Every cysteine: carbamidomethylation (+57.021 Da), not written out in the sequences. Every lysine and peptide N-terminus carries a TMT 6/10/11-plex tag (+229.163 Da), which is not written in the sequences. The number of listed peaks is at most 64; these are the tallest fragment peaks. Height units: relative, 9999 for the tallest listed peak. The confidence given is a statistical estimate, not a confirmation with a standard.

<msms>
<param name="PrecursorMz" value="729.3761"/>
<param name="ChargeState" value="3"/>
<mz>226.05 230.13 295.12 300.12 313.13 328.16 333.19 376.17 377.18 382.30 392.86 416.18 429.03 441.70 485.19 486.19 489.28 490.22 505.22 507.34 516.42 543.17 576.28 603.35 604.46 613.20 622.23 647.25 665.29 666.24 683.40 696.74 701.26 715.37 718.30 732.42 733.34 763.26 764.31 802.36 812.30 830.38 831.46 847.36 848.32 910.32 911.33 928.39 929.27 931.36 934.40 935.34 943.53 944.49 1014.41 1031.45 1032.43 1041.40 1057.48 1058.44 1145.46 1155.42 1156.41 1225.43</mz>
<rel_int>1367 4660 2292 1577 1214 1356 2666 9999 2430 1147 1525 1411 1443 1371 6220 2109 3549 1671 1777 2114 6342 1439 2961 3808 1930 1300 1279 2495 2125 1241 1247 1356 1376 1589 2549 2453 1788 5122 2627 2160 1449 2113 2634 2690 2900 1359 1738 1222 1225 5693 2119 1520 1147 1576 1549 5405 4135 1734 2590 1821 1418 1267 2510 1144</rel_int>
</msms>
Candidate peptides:
1. SVS(ph)PTFLNPSDENLK | very likely, 95%
Monoisotopic mass: 2185.1074 Da
Explained intensity: 55%
Order not shown by the fragments: S1-V2, P4-F6
Peak labels:
- y1, 376.17
- y2, 489.28
- y3, 603.35
- y4, 732.42
- y5, 847.36
- y6, 934.40
- y7, 1031.45
- y7++, 516.42
- y8, 1145.46
- y12++, 802.36
- b2, 416.18
- b6, 928.39
- b7, 1041.40
- b8, 1155.42
- y4-NH3, 715.37
- y7-NH3, 1014.41
- b3-H3PO4, 485.19
- b5-H3PO4, 683.40
- b5-H2O, 763.26
- b6-H2O, 910.32
- b8-H3PO4, 1057.48
- b6-H3PO4 or y5-NH3, 830.38
- prec-H3PO4+++, 696.74
- y1 isotope, 377.18
- b3-H3PO4 isotope, 486.19
- y3 isotope, 604.46
- b5-H2O isotope, 764.31
- y7 isotope, 1032.43
- b8-H3PO4 isotope, 1058.44

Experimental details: The sample under study is from Homo sapiens. Conditions of this sample: material: liver biopsy; clinical group: chronic hepatitis C virus infection; treatment: before and after direct-acting antiviral therapy mixed in TMT plex. Analysis was carried out on Orbitrap Fusion. Fragment masses are of low resolution, good to about 0.5 m/z.